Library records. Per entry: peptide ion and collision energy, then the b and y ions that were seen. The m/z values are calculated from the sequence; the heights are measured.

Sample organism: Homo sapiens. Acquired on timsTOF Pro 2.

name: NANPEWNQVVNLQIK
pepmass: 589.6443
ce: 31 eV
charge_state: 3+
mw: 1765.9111
peak_list:
- [260.197, 503, "y2"]
- [300.130, 424, "b3"]
- [388.255, 568, "y3"]
- [471.293, 620, "y8^2"]
- [501.340, 333, "y4"]
- [526.226, 620, "b5"]
- [615.382, 705, "y5"]
- [712.305, 509, "b6"]
- [714.451, 999, "y6"]
- [734.401, 418, "y12^2"]
- [791.423, 620, "y13^2"]
- [813.519, 575, "y7"]
- [826.348, 764, "b7"]
- [941.578, 555, "y8"]
- [954.406, 483, "b8"]
- [1053.475, 137, "b9"]
- [1055.621, 385, "y9"]
- [1241.700, 176, "y10"]

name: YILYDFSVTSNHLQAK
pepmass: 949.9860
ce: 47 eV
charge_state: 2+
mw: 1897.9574
peak_list:
- [277.155, 538, "b2"]
- [346.208, 847, "y3"]
- [390.239, 889, "b3"]
- [459.293, 999, "y4"]
- [553.302, 785, "b4"]
- [596.352, 551, "y5"]
- [668.329, 551, "b5"]
- [797.426, 379, "y7"]
- [815.397, 489, "b6"]
- [898.474, 613, "y8"]
- [902.429, 303, "b7"]
- [997.543, 455, "y9"]
- [1001.498, 586, "b8"]
- [1084.575, 379, "y10"]
- [1102.546, 427, "b9"]
- [1231.643, 124, "y11"]
- [1346.670, 434, "y12"]
- [1509.733, 317, "y13"]
- [1553.763, 558, "b13"]

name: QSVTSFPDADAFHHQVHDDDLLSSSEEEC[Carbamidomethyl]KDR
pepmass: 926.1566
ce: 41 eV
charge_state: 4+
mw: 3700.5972
peak_list:
- [315.166, 788, "b3"]
- [416.214, 845, "b4"]
- [836.357, 490, "y6"]
- [841.862, 999, "y14^2"]
- [965.399, 403, "y7"]
- [967.905, 989, "y16^2"]
- [1017.439, 528, "y17^2"]
- [1052.431, 519, "y8"]
- [1139.463, 643, "y9"]
- [1149.998, 490, "y19^2"]
- [1226.495, 442, "y10"]
- [1339.579, 586, "y11"]
- [1526.652, 547, "y26^2"]

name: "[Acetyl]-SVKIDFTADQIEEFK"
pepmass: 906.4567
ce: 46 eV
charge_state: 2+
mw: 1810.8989
peak_list:
- [294.181, 999, "y2"]
- [357.213, 636, "b3"]
- [470.297, 859, "b4"]
- [552.266, 63, "y4"]
- [908.436, 615, "y7"]
- [1342.616, 594, "y11"]
- [1455.700, 210, "y12"]